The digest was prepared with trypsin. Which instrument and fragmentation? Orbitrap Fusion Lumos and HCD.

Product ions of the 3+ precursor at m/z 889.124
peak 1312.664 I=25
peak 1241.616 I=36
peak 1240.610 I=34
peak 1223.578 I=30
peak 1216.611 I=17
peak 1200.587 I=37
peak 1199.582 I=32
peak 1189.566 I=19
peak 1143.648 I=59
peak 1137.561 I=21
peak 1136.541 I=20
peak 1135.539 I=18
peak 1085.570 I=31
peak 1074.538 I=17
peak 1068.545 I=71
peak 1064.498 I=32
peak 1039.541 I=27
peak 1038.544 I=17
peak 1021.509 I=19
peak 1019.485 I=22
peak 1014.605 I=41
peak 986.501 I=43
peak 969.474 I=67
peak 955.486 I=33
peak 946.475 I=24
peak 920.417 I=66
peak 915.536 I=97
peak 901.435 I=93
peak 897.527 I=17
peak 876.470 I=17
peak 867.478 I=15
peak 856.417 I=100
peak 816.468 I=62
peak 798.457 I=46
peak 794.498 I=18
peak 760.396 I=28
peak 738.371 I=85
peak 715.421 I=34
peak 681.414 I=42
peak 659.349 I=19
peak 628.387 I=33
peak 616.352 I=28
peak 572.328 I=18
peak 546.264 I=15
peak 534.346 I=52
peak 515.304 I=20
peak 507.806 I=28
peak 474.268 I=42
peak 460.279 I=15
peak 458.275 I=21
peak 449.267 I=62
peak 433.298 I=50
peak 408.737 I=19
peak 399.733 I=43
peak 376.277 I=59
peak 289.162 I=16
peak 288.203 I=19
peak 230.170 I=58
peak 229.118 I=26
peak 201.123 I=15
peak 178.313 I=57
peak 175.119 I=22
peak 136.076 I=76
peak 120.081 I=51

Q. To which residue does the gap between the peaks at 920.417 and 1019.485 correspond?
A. Gap: 99.068 | Match: valine (V) | Residue mass: 99.068

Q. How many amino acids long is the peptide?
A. Number of residues: 23.

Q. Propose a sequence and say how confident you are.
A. [TMT6plex]-LGSEVTVVEFAGDIVPSM[Oxidation]DGEIR - 0.99

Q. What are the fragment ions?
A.
m/z 856.417: y8-CH4SO
m/z 915.536: b7
m/z 920.417: y8
m/z 816.468: b6
m/z 1143.648: b9
m/z 230.170: tag ion
m/z 120.081: imm(F)
m/z 798.457: b6-H2O
m/z 474.268: y4
m/z 1014.605: b8
m/z 715.421: b5
m/z 955.486: y9-CH4SO
m/z 616.352: b4
m/z 1019.485: y9
m/z 175.119: y1
m/z 288.203: y2
m/z 897.527: b7-H2O

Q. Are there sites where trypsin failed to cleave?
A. No missed cleavages.

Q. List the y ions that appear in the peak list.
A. y1, y2, y4, y8 and y9.

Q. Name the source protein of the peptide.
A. Dihydrolipoyl dehydrogenase 1, mitochondrial (LPD1, Q9M5K3), residues 236 to 258.